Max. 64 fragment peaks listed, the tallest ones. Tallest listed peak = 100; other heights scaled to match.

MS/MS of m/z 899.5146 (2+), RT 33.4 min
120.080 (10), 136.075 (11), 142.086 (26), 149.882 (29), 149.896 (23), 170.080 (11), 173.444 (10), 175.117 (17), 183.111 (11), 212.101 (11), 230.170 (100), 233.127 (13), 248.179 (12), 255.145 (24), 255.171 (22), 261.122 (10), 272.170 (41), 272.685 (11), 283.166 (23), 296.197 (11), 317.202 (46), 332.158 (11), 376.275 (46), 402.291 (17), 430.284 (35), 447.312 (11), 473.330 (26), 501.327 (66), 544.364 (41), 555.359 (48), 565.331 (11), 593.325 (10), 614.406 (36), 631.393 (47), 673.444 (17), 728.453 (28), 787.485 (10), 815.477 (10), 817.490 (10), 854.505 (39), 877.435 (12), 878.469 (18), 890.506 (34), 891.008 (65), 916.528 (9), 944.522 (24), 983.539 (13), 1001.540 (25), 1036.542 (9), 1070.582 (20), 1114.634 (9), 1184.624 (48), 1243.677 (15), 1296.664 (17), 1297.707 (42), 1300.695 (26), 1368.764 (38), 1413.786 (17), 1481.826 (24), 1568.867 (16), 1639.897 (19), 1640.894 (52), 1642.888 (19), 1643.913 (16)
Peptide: [TMT6plex]-SLALNSEGLEGLIPR
Conf.: 99%
Elemental formula: C76[13C]4H137N20[15N]O25
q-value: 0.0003
Neutral mass: 1797.015 Da
Residues the ladder does not order: none
Explained peaks: 175.117 is y1 | 272.170 is y2 | 555.359 is y5 | 854.505 is y8 | 983.539 is y9 | 1070.582 is y10 | 1184.624 is y11 | 1297.707 is y12 | 1368.764 is y13 | 1481.826 is y14 | 317.202 is b1 | 430.284 is b2 | 501.327 is b3 | 614.406 is b4 | 728.453 is b5 | 815.477 is b6 | 944.522 is b7 | 1001.540 is b8 | 1114.634 is b9 | 1243.677 is b10 | 1300.695 is b11 | 1413.786 is b12 | 255.145 is y2-NH3 | 402.291 is a2 | 473.330 is a3 | 787.485 is a6 | 916.528 is a7 | 890.506 is parent-H2O^2 | 891.008 is parent-NH3^2 | 230.170 is tag ion

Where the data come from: The sample was sourced from Arabidopsis thaliana. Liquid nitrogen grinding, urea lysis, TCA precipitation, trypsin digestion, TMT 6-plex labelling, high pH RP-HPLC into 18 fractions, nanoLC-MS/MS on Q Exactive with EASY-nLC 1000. The sample: material: seedling. The peptides come from proteins digested with trypsin. Recorded with HCD fragmentation (instrument: Q Exactive).